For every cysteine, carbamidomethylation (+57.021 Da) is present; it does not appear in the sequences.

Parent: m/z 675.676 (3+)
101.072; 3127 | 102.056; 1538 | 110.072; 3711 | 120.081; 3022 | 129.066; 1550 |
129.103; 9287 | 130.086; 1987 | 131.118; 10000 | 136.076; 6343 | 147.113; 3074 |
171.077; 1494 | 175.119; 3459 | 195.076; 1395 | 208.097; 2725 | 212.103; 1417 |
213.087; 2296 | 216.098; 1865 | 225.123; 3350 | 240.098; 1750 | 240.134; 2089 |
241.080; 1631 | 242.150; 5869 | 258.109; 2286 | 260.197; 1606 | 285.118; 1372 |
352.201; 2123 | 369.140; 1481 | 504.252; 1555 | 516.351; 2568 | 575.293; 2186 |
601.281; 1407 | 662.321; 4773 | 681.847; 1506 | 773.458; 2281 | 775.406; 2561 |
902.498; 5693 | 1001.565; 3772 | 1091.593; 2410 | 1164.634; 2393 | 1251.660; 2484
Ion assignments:
m/z 101.072: imm Q
m/z 102.056: imm E
m/z 129.103: y1-H2O
m/z 130.086: y1-NH3
m/z 136.076: imm Y
m/z 147.113: y1
m/z 225.123: b2-NH3
m/z 242.150: b2
m/z 260.197: y2
m/z 516.351: y4
m/z 681.847: y11-NH3^2+
m/z 773.458: y6
m/z 902.498: y7
m/z 1001.565: y8
m/z 1164.634: y9
m/z 1251.660: y10
Sequence: LQETSSQSYVEEQKQLK
How sure: almost certain, 99%
Close rivals: none close
Calculated mass: 2024.0062 Da; Bond coverage: 9 of 16; Organism: Homo sapiens; Observed mass: 2024.006 Da

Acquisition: The sample derives from Homo sapiens. Experimental condition: material: fibroblast cells; treatment: interleukin 1-beta; extract: nuclear protein fraction; method: data-dependent LC-MS/MS, Q Exactive, label-free. enzyme=trypsin. The fragments were produced by HCD.